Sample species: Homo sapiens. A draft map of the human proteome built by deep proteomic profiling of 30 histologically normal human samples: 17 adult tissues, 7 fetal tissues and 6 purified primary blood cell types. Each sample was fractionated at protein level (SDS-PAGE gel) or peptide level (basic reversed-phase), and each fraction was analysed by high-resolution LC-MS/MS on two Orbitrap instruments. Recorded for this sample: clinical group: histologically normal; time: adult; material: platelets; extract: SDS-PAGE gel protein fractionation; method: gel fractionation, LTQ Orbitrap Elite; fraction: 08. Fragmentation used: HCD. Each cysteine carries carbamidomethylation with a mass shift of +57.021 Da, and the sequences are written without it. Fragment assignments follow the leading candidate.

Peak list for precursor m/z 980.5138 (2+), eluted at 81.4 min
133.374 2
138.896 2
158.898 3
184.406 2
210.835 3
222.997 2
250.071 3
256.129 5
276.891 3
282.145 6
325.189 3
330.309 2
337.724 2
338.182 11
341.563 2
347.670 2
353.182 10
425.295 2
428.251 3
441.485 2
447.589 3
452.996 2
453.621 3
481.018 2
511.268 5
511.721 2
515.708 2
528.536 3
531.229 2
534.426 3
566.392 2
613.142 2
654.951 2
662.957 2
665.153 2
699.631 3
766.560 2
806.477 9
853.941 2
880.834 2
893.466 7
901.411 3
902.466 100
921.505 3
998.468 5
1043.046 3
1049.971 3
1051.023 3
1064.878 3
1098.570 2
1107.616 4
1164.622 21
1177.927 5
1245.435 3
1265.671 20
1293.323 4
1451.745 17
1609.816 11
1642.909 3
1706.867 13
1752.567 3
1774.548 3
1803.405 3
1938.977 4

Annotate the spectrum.
902.466 -> y16++ | 1164.622 -> y10 | 1265.671 -> y11 | 1451.745 -> y12 | 1706.867 -> y15 | 1609.816 -> y14 | 338.182 -> y2 | 353.182 -> internal PPSA | 806.477 -> y6 | 893.466 -> y16-H2O++ | 282.145 -> internal PPS | 256.129 -> internal PSA | 1107.616 -> y9 | 921.505 -> y7 | 853.941 -> y15++

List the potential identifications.
  GVPPSAWTGSVDILLEYR - 99%